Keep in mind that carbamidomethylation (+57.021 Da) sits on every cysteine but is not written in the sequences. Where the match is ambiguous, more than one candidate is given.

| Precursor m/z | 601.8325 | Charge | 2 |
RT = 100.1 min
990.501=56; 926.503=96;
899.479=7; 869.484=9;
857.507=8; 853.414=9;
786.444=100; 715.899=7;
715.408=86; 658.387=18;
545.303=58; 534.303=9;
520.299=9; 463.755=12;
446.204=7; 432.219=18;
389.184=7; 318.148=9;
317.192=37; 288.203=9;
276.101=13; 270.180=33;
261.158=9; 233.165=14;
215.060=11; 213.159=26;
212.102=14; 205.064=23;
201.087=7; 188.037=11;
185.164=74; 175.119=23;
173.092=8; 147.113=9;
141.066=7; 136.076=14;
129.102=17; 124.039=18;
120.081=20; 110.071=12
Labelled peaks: 786.444 (y8); 926.503 (y10-CH4SO); 715.408 (y7); 185.164 (a2); 545.303 (y5); 990.501 (y10); 317.192 (y3); 270.180 (b3); 213.159 (b2); 205.064 (int(GM[Oxidation])); 175.119 (y1); 658.387 (y6); 432.219 (y4); 276.101 (int(GM[Oxidation]A)); 318.148 (int(LGM[Oxidation])); 869.484 (y9-CH4SO); 389.184 (int(LGM[Oxidation]A))
Putative peptide: VLGM[Oxidation]AGILDAAR
Estimated probability: 99%
Mods: oxidation on M4 | Monoisotopic mass: 1201.6489 Da | Bonds covered: 9 of 11 | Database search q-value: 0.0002 | Measured neutral mass: 1201.650 Da | Residues whose order the peaks leave open: V1-L2

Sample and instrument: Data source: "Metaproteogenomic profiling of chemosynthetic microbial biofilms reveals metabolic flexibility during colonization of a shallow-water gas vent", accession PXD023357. Recorded for this sample: organism: microbial mat metagenome (Epsilon- and Gammaproteobacteria); material: filamentous microbial biofilm; setting: shallow-water marine gas vent, about 3 m depth; extract: total protein, Laemmli buffer and urea, in-gel trypsin digest; method: label-free nanoLC-MS/MS, C18, Q Exactive HF, data-dependent acquisition. enzyme=trypsin.